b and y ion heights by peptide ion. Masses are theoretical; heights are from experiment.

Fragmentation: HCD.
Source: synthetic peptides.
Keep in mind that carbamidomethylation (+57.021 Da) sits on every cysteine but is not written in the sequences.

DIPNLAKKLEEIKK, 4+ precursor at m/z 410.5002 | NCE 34
362.901; 100 y9(3+)
147.113; 72 y1
470.961; 51 y12(3+)
657.411; 30 y11(2+)
543.848; 27 y9(2+)
229.118; 16 b2
600.390; 16 y10(2+)
759.461; 11 y6
294.180; 10 b8(3+)
275.208; 10 y2
646.377; 9 y5
326.171; 6 b3
887.556; 6 y7
388.292; 6 y3
517.334; 4 y4
444.282; 4 y7(2+)
380.234; 3 y6(2+)
173.116; 2 y4(3+)

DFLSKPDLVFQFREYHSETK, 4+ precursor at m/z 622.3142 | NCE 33
948.468; 100 y15(2+)
736.352; 54 y11(2+)
263.103; 44 b2
742.051; 28 y18(3+)
248.160; 25 y2
675.346; 22 y16(3+)
632.648; 19 y15(3+)
785.886; 17 y12(2+)
464.235; 14 y4
662.818; 14 y10(2+)
842.428; 14 y13(2+)
704.357; 9 y17(3+)
916.477; 9 b8
899.942; 8 y14(2+)
147.113; 8 y1
803.393; 8 b7
598.788; 7 y9(2+)
491.237; 7 y11(3+)
376.187; 5 b3
601.294; 5 y5
377.203; 5 y3
1012.515; 4 y16(2+)
1056.031; 3 y17(2+)
463.219; 3 b4
382.682; 3 y6(2+)
524.260; 2 y12(3+)
861.946; 2 b14(2+)
764.357; 2 y6
1471.696; 2 y11
1196.569; 2 y9
943.478; 2 b15(2+)
1015.546; 1 b9
1324.628; 1 y10
1049.501; 1 y8
893.400; 1 y7
301.151; 1 y5(2+)
525.254; 1 y8(2+)
402.200; 1 b7(2+)

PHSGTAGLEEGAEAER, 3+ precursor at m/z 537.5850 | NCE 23
632.300; 100 y6
490.228; 71 b10(2+)
425.706; 58 b9(2+)
761.342; 55 y7
608.279; 46 b7
721.363; 45 b8
504.241; 41 y4
518.738; 36 b11(2+)
375.199; 29 y3
850.405; 27 b9
575.278; 26 y5
361.185; 22 b8(2+)
890.385; 20 y8
554.257; 17 b12(2+)
445.696; 16 y8(2+)
618.778; 13 b13(2+)
381.175; 12 y7(2+)
551.257; 9 b6
304.162; 9 y2
316.654; 8 y6(2+)
304.643; 6 b7(2+)
502.238; 6 y9(2+)
288.143; 6 y5(2+)
175.119; 5 y1
654.297; 5 b14(2+)
979.448; 4 b10
1036.469; 4 b11
480.220; 3 b5
718.818; 3 b15(2+)
235.119; 2 b2
530.749; 2 y10(2+)
252.624; 2 y4(2+)
322.151; 1 b3

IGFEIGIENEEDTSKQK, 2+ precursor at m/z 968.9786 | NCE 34
1377.649; 100 y12
447.224; 100 b4
1207.544; 54 y10
591.346; 54 y5
318.181; 51 b3
1078.501; 35 y9
490.298; 25 y4
1490.733; 25 y13
171.113; 24 b2
403.266; 24 y3
706.373; 22 y6
1320.628; 22 y11
617.329; 20 b6
964.458; 19 y8
275.171; 19 y2
835.416; 17 y7
689.328; 14 y12(2+)
745.870; 10 y13(2+)
147.113; 8 y1
560.308; 7 b5
1619.776; 5 y14
604.276; 3 y10(2+)

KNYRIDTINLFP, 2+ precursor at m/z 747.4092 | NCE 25
689.878; 100 b11(2+)
616.343; 70 b10(2+)
559.801; 18 b9(2+)
263.139; 14 y2
1231.679; 12 b10
116.071; 9 y1
1378.748; 6 b11
1118.595; 4 b9
1004.552; 3 b8
790.421; 2 b6
562.310; 1 b4
502.780; 1 b8(2+)
675.394; 1 b5
891.468; 1 b7
1365.716; 1 y11
1251.673; 1 y10
376.223; 1 y3

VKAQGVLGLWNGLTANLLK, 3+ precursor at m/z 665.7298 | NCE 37
659.409; 100 y6
829.514; 72 y8
943.557; 66 y9
866.546; 59 b9
147.113; 39 y1
558.361; 38 y5
487.324; 35 y4
753.462; 35 b8
260.197; 27 y2
373.281; 22 y3
583.356; 17 b6
772.493; 16 y7
228.171; 13 b2
484.288; 12 b5
299.208; 10 b3

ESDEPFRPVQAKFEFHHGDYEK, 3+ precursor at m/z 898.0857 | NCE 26
1273.572; 100 b21(2+)
1308.564; 70 y10
885.385; 60 y7
748.326; 57 y6
1127.519; 55 b19(2+)
972.966; 52 b16(2+)
1116.553; 46 y18(2+)
439.219; 43 y3
611.267; 38 y5
654.786; 35 y10(2+)
1032.453; 33 y8
1209.051; 29 b20(2+)
1161.496; 27 y9
692.846; 24 b12(2+)
1256.591; 23 b11
147.113; 20 y1

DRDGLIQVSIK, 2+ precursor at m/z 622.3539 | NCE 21
564.840; 100 y10(2+)
492.759; 28 b9(2+)
798.410; 24 b7
147.113; 21 y1
984.511; 18 b9
347.229; 16 y3
260.197; 14 y2
387.162; 10 b3
857.545; 10 y8
897.479; 9 b8
670.352; 7 b6
446.297; 6 y4
449.243; 5 b8(2+)
272.135; 4 b2

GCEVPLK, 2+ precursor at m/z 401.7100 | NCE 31
357.250; 100 y3
147.113; 27 y1
218.059; 21 b2
585.361; 20 y5
456.318; 18 y4
260.197; 12 y2
347.102; 10 b3
373.199; 4 y6(2+)
446.170; 1 b4
543.223; 1 b5
745.391; 1 y6
228.663; 1 y4(2+)

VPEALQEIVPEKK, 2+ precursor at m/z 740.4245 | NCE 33
501.303; 100 y4
690.890; 50 y12(2+)
275.208; 27 y2
970.557; 23 y8
880.477; 23 b8
1154.678; 17 y10
600.372; 16 y5
842.498; 16 y7
1083.641; 15 y9
397.208; 15 b4
767.393; 15 b7
197.128; 13 b2
326.171; 12 b3
1283.721; 12 y11
147.113; 11 y1
713.456; 9 y6
979.546; 8 b9
510.292; 8 b5
638.351; 6 b6
1380.773; 3 y12
404.250; 3 y3
642.364; 2 y11(2+)
577.843; 2 y10(2+)

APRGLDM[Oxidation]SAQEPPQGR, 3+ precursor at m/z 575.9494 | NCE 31
554.305; 100 y5
277.656; 32 y5(2+)
811.406; 29 y7
683.347; 19 y6
457.252; 17 y4
915.435; 14 b9
610.331; 12 b6
422.703; 11 b8(2+)
844.398; 10 b8
757.366; 7 b7
379.187; 6 b7(2+)
1172.536; 6 b11
586.772; 6 b11(2+)
522.251; 5 b10(2+)
458.221; 5 b9(2+)
1043.494; 4 b10
232.140; 4 y2
229.130; 4 y4(2+)
882.443; 3 y8
495.304; 3 b5
360.199; 2 y3
969.475; 2 y9
776.365; 2 b15(2+)
175.119; 1 y1
325.198; 1 b3
305.669; 1 b6(2+)
406.206; 1 y7(2+)
342.177; 1 y6(2+)

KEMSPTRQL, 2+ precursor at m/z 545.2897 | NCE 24
961.477; 100 y8
832.435; 83 y7
614.362; 38 y5
701.394; 35 y6
476.217; 18 b4
389.185; 11 b3
479.742; 11 b8(2+)
258.145; 10 b2
830.419; 5 b7

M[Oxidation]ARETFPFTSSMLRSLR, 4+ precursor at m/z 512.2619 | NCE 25
647.850; 100 y11(2+)
432.236; 73 y11(3+)
525.790; 40 y9(2+)
752.340; 39 b6
599.324; 36 y10(2+)
605.271; 22 b5
475.266; 10 y8(2+)
425.200; 6 b7(2+)
303.139; 5 b5(2+)
376.673; 4 b6(2+)
481.259; 3 y12(3+)
721.385; 2 y12(2+)
431.750; 1 y7(2+)
175.119; 1 y1

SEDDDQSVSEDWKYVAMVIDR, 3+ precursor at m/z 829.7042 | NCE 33
966.508; 100 y8
704.376; 89 y6
217.082; 76 b2
175.119; 71 y1
803.444; 47 y7
806.395; 42 y13(2+)
332.109; 39 b3
1094.603; 34 y9
899.446; 33 y15(2+)
633.339; 26 y5
1136.015; 26 y19(2+)
963.475; 23 y16(2+)
403.230; 23 y3
502.298; 21 y4
855.930; 19 y14(2+)
1078.502; 19 y18(2+)
1280.682; 18 y10
640.845; 17 y10(2+)
1020.988; 17 y17(2+)
1611.784; 15 y13
547.805; 11 y9(2+)